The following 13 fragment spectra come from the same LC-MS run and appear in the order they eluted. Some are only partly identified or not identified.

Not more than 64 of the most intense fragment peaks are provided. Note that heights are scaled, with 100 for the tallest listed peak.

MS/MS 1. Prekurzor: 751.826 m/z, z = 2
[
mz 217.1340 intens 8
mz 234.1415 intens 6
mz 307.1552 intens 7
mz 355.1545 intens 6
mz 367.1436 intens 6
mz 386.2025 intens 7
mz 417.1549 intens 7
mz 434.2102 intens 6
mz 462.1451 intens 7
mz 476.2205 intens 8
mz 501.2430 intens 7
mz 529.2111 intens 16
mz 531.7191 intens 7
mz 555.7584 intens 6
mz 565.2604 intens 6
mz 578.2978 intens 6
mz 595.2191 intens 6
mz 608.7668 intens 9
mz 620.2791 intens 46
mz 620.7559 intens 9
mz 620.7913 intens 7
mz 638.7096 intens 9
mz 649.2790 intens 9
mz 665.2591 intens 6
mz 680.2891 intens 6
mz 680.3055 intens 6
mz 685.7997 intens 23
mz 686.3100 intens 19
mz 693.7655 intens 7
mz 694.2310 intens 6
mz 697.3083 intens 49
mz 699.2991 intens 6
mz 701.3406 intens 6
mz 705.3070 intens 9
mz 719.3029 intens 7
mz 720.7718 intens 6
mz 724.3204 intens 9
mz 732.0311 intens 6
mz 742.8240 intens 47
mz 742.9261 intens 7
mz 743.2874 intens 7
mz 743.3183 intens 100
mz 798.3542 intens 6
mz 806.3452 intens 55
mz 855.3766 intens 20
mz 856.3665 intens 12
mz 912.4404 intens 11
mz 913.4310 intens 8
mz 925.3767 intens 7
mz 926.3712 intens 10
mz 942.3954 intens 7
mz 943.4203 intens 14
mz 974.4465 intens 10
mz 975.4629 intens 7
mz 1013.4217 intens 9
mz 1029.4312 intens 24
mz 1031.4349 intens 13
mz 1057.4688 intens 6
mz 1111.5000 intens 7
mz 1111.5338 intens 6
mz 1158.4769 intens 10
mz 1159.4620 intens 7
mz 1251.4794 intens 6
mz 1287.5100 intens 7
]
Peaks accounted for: 529.2111 = y4, 697.3083 = y6, 798.3542 = y7, 855.3766 = y8, 942.3954 = y9, 1029.4312 = y10, 1158.4769 = y11, 1287.5100 = y12, 705.3070 = b7, 806.3452 = b8, 974.4465 = b10, 1111.5000 = b11, 620.2791 = b12^2, 685.7997 = b13^2, 680.2891 = y6-17, 925.3767 = y9-17, 699.2991 = y13-18^2, 742.8240 = prec-18^2, 743.3183 = prec-17^2, 434.2102 = int PAHQ
Best candidate: SKEESSGTPAHQMN, firm, 99%
PTMs: none
Bonds covered: 11 of 13
Organism: Homo sapiens
Cleavage: one end was not made by the enzyme

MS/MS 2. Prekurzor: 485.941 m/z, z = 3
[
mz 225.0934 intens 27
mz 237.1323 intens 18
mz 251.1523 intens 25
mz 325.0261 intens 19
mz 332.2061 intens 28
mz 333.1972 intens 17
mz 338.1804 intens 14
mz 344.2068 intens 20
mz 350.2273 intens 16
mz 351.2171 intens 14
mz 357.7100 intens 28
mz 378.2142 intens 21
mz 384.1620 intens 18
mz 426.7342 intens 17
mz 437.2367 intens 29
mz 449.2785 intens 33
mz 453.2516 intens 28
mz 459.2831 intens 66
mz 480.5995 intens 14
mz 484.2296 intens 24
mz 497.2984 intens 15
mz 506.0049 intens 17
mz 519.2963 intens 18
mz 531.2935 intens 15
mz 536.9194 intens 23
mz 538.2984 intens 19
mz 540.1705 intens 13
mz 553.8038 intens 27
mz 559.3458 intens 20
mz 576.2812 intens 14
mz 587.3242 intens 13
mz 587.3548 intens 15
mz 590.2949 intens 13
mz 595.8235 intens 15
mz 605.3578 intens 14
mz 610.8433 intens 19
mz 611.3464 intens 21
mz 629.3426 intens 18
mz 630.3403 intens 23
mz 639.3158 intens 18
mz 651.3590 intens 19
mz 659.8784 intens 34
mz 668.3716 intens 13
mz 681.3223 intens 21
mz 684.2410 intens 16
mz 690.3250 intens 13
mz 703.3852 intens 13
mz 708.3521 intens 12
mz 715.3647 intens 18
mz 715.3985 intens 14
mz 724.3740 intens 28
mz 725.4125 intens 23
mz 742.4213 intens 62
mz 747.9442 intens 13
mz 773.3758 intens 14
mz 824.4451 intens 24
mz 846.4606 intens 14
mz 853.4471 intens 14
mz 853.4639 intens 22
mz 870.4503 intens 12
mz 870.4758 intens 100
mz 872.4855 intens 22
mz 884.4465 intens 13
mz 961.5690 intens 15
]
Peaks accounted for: 629.3426 = y5, 742.4213 = y6, 870.4758 = y7, 553.8038 = y9^2, 659.8784 = y11^2, 237.1323 = b2, 357.7100 = b6^2, 853.4471 = y7-17, 651.3590 = y11-17^2, 332.2061 = b3-18
Best candidate: HVLHVQLNRPN(deam)K, tentative, 40%; or HVLHVQLN(deam)RPNK, speculative, 25%; or something else, speculative, 35%
The peaks do not settle the modification site.

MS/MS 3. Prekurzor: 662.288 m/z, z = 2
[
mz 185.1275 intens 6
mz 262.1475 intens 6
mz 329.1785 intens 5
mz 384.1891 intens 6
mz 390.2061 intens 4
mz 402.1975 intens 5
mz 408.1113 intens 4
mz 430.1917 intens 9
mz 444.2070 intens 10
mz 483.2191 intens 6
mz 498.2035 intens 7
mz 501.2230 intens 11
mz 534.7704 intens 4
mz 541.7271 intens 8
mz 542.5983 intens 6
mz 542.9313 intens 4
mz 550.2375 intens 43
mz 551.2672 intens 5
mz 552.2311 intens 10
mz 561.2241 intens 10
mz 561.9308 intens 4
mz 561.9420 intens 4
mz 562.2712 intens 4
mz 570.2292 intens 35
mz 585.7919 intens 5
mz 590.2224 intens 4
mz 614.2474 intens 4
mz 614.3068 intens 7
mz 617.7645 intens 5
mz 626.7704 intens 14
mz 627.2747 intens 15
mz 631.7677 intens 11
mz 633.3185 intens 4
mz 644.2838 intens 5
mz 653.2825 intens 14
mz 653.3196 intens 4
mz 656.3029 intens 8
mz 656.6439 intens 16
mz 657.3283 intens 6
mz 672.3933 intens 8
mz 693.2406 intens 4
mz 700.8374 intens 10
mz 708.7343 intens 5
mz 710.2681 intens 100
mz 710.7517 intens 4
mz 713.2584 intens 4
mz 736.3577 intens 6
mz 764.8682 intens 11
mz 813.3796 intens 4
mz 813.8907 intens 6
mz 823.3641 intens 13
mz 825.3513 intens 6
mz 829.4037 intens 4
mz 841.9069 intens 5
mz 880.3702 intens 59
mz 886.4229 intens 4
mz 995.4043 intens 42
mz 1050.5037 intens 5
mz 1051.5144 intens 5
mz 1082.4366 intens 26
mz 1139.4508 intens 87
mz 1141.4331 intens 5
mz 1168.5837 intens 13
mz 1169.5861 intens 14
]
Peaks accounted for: 262.1475 = y2, 390.2061 = y3, 550.2375 = y4, 710.2681 = y5, 823.3641 = y6, 880.3702 = y7, 995.4043 = y8, 498.2035 = y8^2, 1082.4366 = y9, 541.7271 = y9^2, 1139.4508 = y10, 570.2292 = y10^2, 626.7704 = y11^2, 185.1275 = b2, 329.1785 = b4, 444.2070 = b5, 501.2230 = b6, 614.3068 = b7, 693.2406 = y5-17, 561.2241 = y10-18^2, 617.7645 = y11-18^2, 483.2191 = b6-18, 653.2825 = prec-18^2, 627.2747 = y11^2 isotope
Best candidate: AIGSDGLC(cam)C(cam)QSR, firm, 99%
PTMs: carbamidomethylation on C8 and carbamidomethylation on C9
Bonds covered: 10 of 11
Organism: Homo sapiens
Cleavage: one end was not made by the enzyme

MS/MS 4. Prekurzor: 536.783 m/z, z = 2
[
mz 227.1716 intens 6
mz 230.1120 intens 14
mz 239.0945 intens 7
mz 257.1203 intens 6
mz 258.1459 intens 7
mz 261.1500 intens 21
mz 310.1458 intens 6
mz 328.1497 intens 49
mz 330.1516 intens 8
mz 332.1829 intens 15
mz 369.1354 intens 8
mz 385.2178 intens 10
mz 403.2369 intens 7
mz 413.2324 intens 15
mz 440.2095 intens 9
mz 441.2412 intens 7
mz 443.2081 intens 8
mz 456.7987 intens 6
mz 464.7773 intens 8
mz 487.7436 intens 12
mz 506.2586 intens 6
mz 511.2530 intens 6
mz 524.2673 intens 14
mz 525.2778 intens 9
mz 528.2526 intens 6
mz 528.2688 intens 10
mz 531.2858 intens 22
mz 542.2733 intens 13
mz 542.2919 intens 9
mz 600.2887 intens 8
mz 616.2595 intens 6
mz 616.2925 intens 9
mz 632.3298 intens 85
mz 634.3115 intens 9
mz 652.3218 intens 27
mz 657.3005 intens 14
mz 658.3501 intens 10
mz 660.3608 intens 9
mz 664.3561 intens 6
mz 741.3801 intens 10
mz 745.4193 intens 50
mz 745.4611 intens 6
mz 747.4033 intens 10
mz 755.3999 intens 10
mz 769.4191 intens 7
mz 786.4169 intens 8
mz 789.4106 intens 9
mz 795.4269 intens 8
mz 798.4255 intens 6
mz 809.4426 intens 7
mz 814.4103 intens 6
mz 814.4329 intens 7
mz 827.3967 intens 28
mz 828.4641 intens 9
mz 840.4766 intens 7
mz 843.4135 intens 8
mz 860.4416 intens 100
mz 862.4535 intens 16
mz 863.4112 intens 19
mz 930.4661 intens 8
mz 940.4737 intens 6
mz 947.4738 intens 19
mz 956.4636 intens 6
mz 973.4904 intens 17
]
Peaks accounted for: 403.2369 = y4, 531.2858 = y5, 632.3298 = y6, 745.4193 = y7, 860.4416 = y8, 947.4738 = y9, 328.1497 = b3, 441.2412 = b4, 542.2733 = b5, 741.3801 = b7, 385.2178 = y4-18, 843.4135 = y8-17, 930.4661 = y9-17, 310.1458 = b3-18, 524.2673 = b5-18, 652.3218 = b6-18, 528.2688 = prec-17^2, 230.1120 = int TQ
Best candidate: (+26)-VSDLTQAANK, good, 90%
PTMs: an acetaldehyde adduct on the N-terminus
Bonds covered: 7 of 9
Organism: Homo sapiens

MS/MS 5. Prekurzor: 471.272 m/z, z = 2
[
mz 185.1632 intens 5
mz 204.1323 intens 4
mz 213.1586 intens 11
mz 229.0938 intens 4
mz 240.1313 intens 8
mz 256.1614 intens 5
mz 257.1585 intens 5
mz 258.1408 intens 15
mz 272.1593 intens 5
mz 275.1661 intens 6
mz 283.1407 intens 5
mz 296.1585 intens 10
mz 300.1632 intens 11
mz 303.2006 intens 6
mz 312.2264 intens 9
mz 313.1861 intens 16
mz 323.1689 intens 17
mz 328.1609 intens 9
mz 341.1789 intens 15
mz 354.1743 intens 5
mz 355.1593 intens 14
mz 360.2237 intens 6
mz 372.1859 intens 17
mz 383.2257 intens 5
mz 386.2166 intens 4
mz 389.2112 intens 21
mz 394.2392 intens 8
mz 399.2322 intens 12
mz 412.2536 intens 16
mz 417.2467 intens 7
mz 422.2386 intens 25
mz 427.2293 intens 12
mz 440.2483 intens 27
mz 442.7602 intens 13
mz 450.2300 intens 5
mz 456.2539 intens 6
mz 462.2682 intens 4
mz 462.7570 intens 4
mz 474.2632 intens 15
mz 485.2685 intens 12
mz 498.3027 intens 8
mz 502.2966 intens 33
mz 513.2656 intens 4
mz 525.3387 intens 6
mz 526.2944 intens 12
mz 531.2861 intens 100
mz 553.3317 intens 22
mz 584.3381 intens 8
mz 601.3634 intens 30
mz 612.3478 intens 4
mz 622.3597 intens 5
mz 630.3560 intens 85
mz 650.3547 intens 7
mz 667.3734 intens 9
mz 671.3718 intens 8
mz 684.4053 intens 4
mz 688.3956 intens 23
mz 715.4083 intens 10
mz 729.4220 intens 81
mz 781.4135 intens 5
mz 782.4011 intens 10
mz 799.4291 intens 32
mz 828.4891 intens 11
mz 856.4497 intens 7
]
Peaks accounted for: 275.1661 = y2, 389.2112 = y3, 502.2966 = y4, 601.3634 = y5, 688.3956 = y6, 386.2166 = y7^2, 442.7602 = y8^2, 341.1789 = b4, 440.2483 = b5, 553.3317 = b6, 667.3734 = b7, 257.1585 = y2-18, 258.1408 = y2-17, 372.1859 = y3-17, 485.2685 = y4-17, 584.3381 = y5-17, 671.3718 = y6-17, 323.1689 = b4-18, 422.2386 = b5-18, 650.3547 = b7-17, 313.1861 = a4, 412.2536 = a5, 525.3387 = a6, 462.2682 = prec-18^2, 462.7570 = prec-17^2, 383.2257 = int LT(-h2o)SV
Best candidate: GLT(-h2o)SVINQK, good, 85%; or something else, speculative, 15%
PTMs: dehydration on T3
Bonds covered: 7 of 8
Organism: Homo sapiens

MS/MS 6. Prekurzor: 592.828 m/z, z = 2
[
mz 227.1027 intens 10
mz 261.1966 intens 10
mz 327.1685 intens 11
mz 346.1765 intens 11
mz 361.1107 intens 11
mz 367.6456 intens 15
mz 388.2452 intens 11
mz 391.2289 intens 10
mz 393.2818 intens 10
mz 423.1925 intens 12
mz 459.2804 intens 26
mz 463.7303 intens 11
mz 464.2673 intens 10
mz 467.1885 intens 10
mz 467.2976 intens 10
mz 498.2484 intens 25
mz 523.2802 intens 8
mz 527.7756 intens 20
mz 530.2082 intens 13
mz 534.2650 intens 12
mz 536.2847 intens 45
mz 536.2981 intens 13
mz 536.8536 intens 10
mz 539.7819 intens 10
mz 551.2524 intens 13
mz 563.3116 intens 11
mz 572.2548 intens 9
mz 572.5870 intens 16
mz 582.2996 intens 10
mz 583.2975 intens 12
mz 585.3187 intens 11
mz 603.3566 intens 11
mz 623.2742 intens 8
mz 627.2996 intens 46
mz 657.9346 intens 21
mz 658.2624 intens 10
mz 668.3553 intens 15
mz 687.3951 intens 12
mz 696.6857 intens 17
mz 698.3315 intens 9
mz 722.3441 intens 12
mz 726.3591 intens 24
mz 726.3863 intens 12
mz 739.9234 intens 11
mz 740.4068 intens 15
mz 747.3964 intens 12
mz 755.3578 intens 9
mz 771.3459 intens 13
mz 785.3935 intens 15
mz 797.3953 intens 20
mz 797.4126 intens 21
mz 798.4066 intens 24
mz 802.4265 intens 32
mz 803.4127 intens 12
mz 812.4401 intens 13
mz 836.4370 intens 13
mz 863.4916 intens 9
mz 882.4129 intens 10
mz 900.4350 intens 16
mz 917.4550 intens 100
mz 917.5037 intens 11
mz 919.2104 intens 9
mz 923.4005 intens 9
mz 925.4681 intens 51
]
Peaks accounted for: 687.3951 = y6, 802.4265 = y7, 917.4550 = y8, 523.2802 = y9^2, 498.2484 = b4, 627.2996 = b5, 726.3591 = b6, 797.4126 = b7, 925.4681 = b8, 785.3935 = y7-17, 900.4350 = y8-17
Best candidate: (+26)-LKDDEVAQLK, good, 85%; or something else, speculative, 15%
PTMs: an acetaldehyde adduct on the N-terminus
Bonds covered: 8 of 9
Organism: Homo sapiens

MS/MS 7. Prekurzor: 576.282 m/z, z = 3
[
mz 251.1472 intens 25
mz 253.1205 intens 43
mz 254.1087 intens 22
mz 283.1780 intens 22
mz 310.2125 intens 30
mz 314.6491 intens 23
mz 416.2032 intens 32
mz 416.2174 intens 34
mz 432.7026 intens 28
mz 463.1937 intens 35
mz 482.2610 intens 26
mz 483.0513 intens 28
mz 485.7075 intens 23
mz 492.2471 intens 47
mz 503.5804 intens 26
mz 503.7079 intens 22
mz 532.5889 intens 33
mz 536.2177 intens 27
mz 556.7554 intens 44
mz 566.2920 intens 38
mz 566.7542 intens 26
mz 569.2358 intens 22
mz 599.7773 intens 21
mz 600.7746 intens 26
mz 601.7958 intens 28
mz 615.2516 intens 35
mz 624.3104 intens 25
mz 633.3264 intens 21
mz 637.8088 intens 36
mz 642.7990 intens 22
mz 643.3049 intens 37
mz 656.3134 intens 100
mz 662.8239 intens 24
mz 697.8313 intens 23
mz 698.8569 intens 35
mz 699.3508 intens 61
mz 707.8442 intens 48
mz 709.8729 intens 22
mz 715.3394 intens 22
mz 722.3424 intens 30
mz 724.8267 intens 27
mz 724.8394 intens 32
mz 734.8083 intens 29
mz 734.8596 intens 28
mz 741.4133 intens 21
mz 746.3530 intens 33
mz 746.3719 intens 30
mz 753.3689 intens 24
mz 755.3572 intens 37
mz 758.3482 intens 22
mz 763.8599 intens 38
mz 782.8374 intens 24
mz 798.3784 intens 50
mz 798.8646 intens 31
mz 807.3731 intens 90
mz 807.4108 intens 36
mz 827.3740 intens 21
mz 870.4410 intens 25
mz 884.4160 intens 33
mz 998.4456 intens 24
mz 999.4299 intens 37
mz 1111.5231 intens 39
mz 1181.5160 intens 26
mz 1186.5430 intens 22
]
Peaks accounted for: 253.1205 = y2, 998.4456 = y8, 1111.5231 = y9, 599.7773 = y10^2, 656.3134 = y11^2, 763.8599 = y13^2, 807.3731 = y14^2, 416.2174 = b4, 615.2516 = y5-18, 1181.5160 = y10-17, 697.8313 = y12-18^2, 755.3572 = y13-17^2, 798.3784 = y14-18^2, 798.8646 = y14-17^2
Best candidate: LSNTLSLDIHENHSF, firm, 99%
PTMs: none
Bonds covered: 7 of 14
Organism: Homo sapiens
Cleavage: one end was not made by the enzyme

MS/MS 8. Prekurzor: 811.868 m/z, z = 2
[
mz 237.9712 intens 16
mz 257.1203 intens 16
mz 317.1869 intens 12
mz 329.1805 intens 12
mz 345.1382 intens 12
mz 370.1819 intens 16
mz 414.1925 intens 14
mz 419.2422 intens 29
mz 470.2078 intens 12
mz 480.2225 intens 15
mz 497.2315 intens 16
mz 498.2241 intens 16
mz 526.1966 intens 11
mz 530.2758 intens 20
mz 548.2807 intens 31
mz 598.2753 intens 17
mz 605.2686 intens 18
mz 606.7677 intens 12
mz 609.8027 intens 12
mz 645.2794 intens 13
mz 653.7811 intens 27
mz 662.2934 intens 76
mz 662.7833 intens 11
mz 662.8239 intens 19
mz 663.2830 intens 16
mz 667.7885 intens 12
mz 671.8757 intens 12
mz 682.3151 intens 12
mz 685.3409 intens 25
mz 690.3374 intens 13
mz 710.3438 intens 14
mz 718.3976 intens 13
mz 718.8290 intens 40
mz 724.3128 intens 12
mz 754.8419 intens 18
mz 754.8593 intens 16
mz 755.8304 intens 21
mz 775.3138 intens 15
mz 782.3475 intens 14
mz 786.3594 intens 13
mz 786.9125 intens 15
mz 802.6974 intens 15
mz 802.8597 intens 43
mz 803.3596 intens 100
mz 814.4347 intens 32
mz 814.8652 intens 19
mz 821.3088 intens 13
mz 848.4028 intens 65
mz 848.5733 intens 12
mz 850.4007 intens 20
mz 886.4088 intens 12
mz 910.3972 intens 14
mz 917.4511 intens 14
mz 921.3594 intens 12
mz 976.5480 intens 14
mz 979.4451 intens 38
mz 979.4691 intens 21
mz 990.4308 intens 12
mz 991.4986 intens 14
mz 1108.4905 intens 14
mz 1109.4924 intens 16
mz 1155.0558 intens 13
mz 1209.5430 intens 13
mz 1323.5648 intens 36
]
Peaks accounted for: 419.2422 = y3, 548.2807 = y4, 685.3409 = y5, 848.4028 = y6, 979.4451 = y7, 1108.4905 = y8, 1209.5430 = y9, 605.2686 = y9^2, 1323.5648 = y10, 662.2934 = y10^2, 718.8290 = y11^2, 414.1925 = b4, 775.3138 = b7, 530.2758 = y4-18, 653.7811 = y10-17^2, 497.2315 = b5-18, 498.2241 = b5-17, 921.3594 = b8-17, 802.8597 = prec-18^2, 803.3596 = prec-17^2, 329.1805 = int INT, 345.1382 = int NTE, 1109.4924 = y8 isotope
Best candidate: N(deam)AINTEMYHEIMR, good, 85%; or something else, speculative, 15%
PTMs: deamidation on N1
Bonds covered: 9 of 12
Organism: Homo sapiens

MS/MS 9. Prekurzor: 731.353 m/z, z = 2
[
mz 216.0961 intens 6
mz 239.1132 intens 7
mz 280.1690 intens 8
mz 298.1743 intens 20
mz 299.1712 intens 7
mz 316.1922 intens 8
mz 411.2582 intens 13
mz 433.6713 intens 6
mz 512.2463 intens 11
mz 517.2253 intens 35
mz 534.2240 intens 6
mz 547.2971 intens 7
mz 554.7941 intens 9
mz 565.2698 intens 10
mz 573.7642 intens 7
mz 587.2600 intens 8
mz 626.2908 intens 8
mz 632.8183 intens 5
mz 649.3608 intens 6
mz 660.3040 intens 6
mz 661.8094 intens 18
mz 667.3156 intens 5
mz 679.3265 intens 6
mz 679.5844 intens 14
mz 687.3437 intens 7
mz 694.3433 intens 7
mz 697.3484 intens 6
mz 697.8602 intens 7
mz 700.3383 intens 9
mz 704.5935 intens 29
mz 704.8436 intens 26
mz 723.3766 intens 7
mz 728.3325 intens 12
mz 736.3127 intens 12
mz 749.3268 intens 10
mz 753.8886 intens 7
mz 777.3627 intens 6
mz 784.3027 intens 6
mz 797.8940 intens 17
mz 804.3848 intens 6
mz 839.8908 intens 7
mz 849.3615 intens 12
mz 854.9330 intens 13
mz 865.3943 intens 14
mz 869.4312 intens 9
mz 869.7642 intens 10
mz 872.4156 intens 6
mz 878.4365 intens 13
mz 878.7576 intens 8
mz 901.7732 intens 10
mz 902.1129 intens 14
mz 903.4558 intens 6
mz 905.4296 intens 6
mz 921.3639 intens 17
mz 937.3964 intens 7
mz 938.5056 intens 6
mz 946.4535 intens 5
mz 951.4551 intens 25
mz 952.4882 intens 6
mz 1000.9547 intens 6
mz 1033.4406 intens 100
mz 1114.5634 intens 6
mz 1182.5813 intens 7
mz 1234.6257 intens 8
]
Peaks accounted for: 587.2600 = y5, 849.3615 = y7, 1033.4406 = y9, 517.2253 = y9^2, 573.7642 = y10^2, 316.1922 = b3, 239.1132 = y2-18, 298.1743 = b3-18, 411.2582 = b4-18
Best candidate: LTTLPSDFC(cam)GLTH, fair, 80%; or something else, speculative, 20%

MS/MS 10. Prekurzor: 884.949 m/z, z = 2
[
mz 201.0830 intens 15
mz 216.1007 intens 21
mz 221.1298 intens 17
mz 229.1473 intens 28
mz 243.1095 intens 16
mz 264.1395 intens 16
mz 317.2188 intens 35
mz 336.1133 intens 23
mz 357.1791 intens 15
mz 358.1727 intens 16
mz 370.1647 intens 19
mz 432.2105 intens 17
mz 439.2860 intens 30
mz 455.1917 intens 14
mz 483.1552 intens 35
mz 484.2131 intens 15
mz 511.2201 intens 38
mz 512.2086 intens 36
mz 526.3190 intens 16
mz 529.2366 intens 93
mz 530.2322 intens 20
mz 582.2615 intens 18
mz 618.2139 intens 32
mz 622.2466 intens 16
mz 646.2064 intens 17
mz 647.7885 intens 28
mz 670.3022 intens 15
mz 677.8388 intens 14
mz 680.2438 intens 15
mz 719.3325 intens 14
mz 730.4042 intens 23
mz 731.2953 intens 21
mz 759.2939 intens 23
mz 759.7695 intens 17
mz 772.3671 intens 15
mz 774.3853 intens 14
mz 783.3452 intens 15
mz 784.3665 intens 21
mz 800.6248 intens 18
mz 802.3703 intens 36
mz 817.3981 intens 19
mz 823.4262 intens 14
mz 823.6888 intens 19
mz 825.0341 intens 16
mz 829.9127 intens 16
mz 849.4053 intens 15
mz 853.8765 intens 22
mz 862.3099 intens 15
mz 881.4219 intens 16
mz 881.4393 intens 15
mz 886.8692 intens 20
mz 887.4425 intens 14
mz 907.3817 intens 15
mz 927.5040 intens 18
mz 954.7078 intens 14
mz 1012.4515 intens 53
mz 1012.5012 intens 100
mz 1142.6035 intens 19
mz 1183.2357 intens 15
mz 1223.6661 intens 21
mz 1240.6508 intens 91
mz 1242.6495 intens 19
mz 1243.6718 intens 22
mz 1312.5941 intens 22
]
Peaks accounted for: 439.2860 = y4, 526.3190 = y5, 1240.6508 = y12, 216.1007 = b2, 529.2366 = b6, 881.4219 = b10, 511.2201 = b6-18, 512.2086 = b6-17, 1312.5941 = b14-18, 243.1095 = int NAG
Best candidate: NTNAGAPPGTAYQSPLPL, tentative, 55%; or something else, tentative, 45%

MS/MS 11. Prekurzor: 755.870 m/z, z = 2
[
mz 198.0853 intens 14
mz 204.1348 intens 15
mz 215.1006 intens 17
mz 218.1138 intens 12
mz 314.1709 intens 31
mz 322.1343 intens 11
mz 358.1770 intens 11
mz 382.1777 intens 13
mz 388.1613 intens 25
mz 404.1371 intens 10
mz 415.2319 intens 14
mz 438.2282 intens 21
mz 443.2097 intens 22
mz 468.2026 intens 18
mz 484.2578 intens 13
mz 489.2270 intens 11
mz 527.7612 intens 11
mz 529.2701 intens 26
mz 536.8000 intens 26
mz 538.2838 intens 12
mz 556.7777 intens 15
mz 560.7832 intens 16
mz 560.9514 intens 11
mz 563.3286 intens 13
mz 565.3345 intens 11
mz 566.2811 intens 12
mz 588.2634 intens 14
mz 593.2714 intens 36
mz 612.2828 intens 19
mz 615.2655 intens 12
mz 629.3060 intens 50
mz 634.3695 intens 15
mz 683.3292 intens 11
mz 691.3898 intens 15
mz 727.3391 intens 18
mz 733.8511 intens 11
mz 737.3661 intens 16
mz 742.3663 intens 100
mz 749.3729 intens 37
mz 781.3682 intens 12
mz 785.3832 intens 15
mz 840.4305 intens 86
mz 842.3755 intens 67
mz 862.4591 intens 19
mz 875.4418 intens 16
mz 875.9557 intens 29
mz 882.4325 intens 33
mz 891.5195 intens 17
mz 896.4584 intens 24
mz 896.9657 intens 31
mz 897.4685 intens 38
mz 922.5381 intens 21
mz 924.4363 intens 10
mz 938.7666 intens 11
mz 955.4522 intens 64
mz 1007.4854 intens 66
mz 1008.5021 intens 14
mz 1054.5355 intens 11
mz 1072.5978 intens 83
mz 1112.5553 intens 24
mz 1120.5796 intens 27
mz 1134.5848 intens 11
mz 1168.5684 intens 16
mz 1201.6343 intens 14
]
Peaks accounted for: 218.1138 = y2, 468.2026 = y4, 615.2655 = y5, 785.3832 = y7, 882.4325 = y8, 388.1613 = b3, 629.3060 = b5, 896.4584 = b8, 612.2828 = b5-17, 1112.5553 = b10-18
Best candidate: QVC(cam)QLPGLFSYAQ, good, 95%
PTMs: carbamidomethylation on C3
Bonds covered: 6 of 12
Organism: Homo sapiens
Cleavage: one end was not made by the enzyme

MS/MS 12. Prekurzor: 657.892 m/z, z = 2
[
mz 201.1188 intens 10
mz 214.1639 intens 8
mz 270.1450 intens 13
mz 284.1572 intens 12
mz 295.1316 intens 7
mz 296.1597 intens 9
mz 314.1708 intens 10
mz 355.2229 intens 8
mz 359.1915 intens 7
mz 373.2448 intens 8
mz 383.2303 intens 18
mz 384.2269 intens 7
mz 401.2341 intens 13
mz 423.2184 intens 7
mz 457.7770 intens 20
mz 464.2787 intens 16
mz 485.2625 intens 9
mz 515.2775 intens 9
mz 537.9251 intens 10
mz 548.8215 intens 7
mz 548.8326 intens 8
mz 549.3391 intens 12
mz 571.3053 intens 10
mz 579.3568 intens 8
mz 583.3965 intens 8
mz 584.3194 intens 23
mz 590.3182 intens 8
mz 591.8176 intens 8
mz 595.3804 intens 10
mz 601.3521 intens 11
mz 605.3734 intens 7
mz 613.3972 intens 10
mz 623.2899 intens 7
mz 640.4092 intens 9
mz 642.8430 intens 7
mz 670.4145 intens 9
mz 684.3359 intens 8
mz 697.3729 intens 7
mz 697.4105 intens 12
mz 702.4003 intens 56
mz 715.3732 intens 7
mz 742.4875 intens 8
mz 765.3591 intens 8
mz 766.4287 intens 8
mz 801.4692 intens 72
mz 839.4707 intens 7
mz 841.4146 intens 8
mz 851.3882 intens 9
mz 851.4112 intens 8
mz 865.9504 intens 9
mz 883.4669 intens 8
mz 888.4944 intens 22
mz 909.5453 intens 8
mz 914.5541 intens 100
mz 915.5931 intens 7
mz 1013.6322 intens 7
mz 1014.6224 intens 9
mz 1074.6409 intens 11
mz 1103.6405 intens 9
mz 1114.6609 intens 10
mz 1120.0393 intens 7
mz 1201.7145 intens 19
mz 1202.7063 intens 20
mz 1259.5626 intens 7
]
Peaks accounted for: 702.4003 = y6, 801.4692 = y7, 914.5541 = y8, 457.7770 = y8^2, 1013.6322 = y9, 1114.6609 = y10, 1201.7145 = y11, 601.3521 = y11^2, 401.2341 = b4, 613.3972 = b6, 571.3053 = y5-18, 548.8326 = y10-18^2, 284.1572 = b3-18, 383.2303 = b4-18, 595.3804 = b6-18, 373.2448 = a4, 296.1597 = int ELA-18, 314.1708 = int ELA, 485.2625 = int IEEL
Best candidate: LSTVLVIEELAK, firm, 99%
PTMs: none
Bonds covered: 6 of 11
Organism: Homo sapiens
Cleavage: one end was not made by the enzyme

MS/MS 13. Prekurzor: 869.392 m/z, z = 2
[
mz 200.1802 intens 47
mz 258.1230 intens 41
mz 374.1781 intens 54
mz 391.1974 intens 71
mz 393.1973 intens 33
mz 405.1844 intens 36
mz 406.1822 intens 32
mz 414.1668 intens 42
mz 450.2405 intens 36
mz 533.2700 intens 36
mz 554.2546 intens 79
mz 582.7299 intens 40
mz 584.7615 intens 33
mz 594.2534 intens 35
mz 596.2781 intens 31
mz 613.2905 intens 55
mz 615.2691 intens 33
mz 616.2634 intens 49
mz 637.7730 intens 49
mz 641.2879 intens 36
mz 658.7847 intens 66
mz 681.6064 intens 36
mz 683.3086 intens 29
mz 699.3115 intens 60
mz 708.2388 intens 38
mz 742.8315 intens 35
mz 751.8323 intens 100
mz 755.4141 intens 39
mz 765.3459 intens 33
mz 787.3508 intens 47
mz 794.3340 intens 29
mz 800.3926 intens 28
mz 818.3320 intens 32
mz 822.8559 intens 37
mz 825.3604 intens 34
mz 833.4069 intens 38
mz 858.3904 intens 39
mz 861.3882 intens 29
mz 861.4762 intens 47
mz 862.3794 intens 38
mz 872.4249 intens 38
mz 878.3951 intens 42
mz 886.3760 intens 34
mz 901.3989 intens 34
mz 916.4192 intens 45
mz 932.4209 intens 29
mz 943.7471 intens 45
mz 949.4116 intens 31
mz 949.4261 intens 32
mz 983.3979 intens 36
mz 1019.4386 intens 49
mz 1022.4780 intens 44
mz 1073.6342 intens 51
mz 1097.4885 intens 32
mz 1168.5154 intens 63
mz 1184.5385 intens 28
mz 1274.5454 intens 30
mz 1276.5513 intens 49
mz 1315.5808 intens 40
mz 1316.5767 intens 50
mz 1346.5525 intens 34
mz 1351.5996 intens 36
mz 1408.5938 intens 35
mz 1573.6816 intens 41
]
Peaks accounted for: 699.3115 = y5, 1097.4885 = y9, 1184.5385 = y10, 391.1974 = b3, 554.2546 = b4, 641.2879 = b5, 1168.5154 = b10, 1315.5808 = b11, 1316.5767 = b11 isotope
Best candidate: NLYYSPDSVEFWAF, good, 85%; or something else, speculative, 15%
PTMs: none
Bonds covered: 6 of 13
Organism: Homo sapiens
Cleavage: one end was not made by the enzyme

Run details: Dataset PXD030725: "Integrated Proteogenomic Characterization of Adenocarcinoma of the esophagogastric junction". The sample was obtained from Homo sapiens. Experimental condition: material: esophagogastric junction tissue. The protease used was trypsin. Instrument for these spectra: autoflex.